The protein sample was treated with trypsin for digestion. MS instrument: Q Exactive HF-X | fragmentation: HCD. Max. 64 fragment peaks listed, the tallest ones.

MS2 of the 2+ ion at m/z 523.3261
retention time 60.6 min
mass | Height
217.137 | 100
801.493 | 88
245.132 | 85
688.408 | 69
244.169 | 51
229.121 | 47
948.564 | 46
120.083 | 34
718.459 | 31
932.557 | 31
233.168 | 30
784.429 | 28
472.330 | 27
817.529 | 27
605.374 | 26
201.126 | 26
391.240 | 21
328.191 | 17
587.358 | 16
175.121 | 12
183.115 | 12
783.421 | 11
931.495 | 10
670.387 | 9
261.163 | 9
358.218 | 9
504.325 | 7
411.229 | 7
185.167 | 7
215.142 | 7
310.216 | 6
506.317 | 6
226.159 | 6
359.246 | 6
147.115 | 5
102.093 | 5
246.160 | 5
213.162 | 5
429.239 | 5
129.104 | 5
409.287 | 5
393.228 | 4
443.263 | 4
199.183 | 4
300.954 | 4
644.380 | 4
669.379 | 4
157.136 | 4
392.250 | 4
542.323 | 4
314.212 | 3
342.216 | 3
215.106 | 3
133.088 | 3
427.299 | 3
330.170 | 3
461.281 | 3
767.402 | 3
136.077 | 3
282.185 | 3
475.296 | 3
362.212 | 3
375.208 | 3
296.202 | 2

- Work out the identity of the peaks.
  244.169 (y2); 229.121 (b2); 120.083 (imm F); 718.459 (y6); 932.557 (y8); 817.529 (y7); 605.374 (y5); 201.126 (a2); 391.240 (y3); 328.191 (b3); 587.358 (y5-18); 504.325 (y4); 226.159 (y2-18); 147.115 (y1); 429.239 (int. DVLT); 129.104 (y1-18); 542.323 (b5); 314.212 (int. VLT); 427.299 (int. VLTL); 475.296 (int. LTLF); 362.212 (int. TLF); 296.202 (int. VLT-18)

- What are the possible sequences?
  IDVLTLFPK
How sure: 0.99
Close rivals: none found
Apparently also in the isolation window: PFITDILAR/2 at m/z 523.31, with 175.121 (y1); 245.132 (b2); 246.160 (y2); 358.218 (b3); 359.246 (y3); 472.330 (y4); 688.408 (y6); 801.493 (y7); 948.564 (y8)